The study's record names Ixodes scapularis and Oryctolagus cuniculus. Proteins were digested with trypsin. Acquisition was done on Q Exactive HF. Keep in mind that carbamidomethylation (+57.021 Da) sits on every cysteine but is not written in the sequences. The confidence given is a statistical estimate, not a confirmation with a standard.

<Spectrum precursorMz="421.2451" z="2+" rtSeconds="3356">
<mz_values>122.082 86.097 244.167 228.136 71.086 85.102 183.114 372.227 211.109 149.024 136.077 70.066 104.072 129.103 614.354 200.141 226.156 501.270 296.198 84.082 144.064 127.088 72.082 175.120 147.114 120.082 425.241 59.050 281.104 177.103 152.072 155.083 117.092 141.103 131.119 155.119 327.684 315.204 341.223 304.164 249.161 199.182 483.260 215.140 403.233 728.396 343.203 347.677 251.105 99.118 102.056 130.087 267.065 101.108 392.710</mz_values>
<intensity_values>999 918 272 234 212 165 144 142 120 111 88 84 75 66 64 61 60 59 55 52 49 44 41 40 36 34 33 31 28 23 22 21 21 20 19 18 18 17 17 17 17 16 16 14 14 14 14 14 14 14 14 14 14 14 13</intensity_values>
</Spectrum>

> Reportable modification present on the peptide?
No, nothing to report.

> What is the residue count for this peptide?
8 amino acid residues.

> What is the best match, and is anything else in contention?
{"LNLEGAPK": "99%"}

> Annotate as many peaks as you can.
70.066 -> imm. P, 84.082 -> imm. K-17, 86.097 -> imm. L/I, 101.108 -> imm. K, 102.056 -> imm. E, 129.103 -> y1-18, 130.087 -> y1-17, 147.114 -> y1, 200.141 -> a2, 211.109 -> b2-17, 226.156 -> y2-18, 228.136 -> b2, 244.167 -> y2, 315.204 -> y3, 341.223 -> b3, 372.227 -> y4, 483.260 -> y5-18, 501.270 -> y5, 614.354 -> y6, 728.396 -> y7

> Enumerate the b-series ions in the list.
b2 and b3.